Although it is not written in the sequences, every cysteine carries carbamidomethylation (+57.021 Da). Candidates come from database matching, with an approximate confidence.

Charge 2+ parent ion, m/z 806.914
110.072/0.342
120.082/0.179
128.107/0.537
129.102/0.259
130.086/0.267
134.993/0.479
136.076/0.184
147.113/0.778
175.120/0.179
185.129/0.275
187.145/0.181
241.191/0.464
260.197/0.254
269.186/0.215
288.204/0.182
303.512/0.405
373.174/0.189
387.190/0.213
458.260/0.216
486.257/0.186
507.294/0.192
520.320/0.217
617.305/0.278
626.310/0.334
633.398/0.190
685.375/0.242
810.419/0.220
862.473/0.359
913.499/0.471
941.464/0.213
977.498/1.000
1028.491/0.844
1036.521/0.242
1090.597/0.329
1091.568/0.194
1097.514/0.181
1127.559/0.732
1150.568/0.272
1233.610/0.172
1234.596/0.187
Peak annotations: 175.120 = y1 +R, 288.204 = y2 +L, 810.419 = y6, 941.464 = y7 +M, 1028.491 = y8 +S, 1127.559 = y9 +V, 185.129 = b2 +LA, 387.190 = b4 +SD, 486.257 = b5 +V, 458.260 = a5, 373.174 = int(ASDV), 136.076 = imm. Y
Ranking:
#1 LASDVVSMEMYVLR (0.90)
Modifications: none
Calculated mass: 1611.8001 Da
Explained intensity: 28%
Bond coverage: 8 of 13

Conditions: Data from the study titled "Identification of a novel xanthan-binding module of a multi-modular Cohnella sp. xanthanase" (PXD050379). The analysed material came from Cohnella sp. Conditions of this sample: strain: 56 VKM B-36720; genome: JAZDQE000000000; material: culture supernatant (secretome); extract: in-gel tryptic digest. Protease: trypsin. Acquired on Q Exactive HF with HCD.